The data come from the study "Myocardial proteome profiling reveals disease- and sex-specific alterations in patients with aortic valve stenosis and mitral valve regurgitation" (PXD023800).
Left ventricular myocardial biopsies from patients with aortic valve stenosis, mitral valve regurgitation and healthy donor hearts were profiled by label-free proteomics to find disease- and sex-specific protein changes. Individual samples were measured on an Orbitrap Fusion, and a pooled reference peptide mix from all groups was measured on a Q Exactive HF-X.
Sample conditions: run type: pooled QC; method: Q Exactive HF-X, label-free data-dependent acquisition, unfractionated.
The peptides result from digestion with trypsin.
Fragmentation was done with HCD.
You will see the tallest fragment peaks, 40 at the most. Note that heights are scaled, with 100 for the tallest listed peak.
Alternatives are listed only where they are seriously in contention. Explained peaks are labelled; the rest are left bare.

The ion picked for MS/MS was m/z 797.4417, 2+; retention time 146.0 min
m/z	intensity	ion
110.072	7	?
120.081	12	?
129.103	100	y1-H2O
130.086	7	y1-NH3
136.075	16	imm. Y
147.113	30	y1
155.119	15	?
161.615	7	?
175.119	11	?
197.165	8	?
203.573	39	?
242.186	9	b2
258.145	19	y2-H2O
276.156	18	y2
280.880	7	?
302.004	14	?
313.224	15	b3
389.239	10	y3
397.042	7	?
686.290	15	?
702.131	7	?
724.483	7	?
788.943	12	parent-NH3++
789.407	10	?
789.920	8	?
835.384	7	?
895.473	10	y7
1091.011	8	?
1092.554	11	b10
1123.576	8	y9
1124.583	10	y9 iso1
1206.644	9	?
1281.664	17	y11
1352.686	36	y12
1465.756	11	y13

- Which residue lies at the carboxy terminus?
  K, that is, lysine.

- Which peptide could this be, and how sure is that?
  KLASADIETYLLEK - 99%

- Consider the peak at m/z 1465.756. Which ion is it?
  Assignment for m/z 1465.756: y13, i.e. the last 13 residues (LASADIETYLLEK), charge 1+.